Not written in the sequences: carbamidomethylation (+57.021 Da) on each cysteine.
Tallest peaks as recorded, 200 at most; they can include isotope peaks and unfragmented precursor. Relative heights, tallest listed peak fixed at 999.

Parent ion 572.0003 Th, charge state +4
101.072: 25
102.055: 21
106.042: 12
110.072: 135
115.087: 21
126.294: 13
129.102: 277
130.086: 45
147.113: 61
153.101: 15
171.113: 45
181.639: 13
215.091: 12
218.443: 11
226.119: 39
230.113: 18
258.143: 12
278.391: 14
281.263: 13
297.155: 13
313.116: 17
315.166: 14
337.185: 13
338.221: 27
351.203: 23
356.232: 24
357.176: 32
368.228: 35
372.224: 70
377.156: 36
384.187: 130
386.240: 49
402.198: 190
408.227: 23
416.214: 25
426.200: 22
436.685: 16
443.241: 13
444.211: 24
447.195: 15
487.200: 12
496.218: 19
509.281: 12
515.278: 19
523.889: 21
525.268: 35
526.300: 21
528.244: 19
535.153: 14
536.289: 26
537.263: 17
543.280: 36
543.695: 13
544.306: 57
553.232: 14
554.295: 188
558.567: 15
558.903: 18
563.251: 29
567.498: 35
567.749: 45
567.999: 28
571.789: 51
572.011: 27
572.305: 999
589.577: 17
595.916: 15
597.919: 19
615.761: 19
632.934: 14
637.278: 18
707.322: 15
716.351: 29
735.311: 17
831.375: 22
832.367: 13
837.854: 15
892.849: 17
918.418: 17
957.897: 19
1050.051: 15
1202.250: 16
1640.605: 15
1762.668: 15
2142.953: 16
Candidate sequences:
1. (-17.03)-QQHTQEHTQEHSDSQEPQK, 99%
Chemical formula: C92H137N31O38
Theoretical neutral mass: 2283.9741 Da
Precursor error: -0.9 ppm
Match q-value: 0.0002
Protein's organism: Mus musculus
Marked peaks: [(101.072, "imm Q"), (102.055, "imm E"), (110.072, "imm H"), (129.102, "y1-18"), (130.086, "y1-17"), (147.113, "y1"), (258.143, "y2-17"), (315.166, "y5^2+"), (372.224, "y3"), (377.156, "b3"), (436.685, "b7^2+"), (496.218, "int. HTQE"), (523.889, "b13^3+"), (528.244, "y9^2+"), (567.498, "prec-18^4+"), (567.749, "prec-17^4+"), (567.999, "prec-17^4+ isotope"), (615.761, "b10^2+"), (707.322, "y12^2+"), (716.351, "y6"), (735.311, "b6"), (831.375, "y7"), (892.849, "b15^2+"), (918.418, "y8")]

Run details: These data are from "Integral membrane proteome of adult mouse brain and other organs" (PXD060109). Species sampled: Mus musculus. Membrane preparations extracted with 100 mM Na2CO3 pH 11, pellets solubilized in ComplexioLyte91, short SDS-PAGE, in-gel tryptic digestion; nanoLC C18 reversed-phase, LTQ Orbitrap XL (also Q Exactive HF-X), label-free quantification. Recorded for this sample: genotype: wild type; material: kidney; extract: integral membrane fraction (carbonate-extracted); time: adult. The digesting enzyme was trypsin.